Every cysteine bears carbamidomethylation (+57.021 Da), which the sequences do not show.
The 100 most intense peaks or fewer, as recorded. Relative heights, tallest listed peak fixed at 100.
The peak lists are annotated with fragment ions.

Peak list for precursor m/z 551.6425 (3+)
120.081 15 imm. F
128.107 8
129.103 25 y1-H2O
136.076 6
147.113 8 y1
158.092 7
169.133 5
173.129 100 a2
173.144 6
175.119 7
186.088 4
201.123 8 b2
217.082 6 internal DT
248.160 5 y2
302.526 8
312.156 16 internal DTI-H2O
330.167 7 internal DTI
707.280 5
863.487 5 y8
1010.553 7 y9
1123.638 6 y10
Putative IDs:
1. TVDTILFDKTGTLTK: 0.90
Modified residues: none
Monoisotopic mass: 1651.9033 Da
Error: +1.5 ppm
Stretches of unproven order: T1-V2, D3-I5, D8-L13

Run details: Sample source (organism): Microbacterium sp. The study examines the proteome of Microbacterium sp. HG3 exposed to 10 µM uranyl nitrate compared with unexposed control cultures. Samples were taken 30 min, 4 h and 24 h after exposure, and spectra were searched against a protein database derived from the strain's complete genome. The sample: strain: HG3. Digest: trypsin. MS/MS acquired on Q Exactive HF.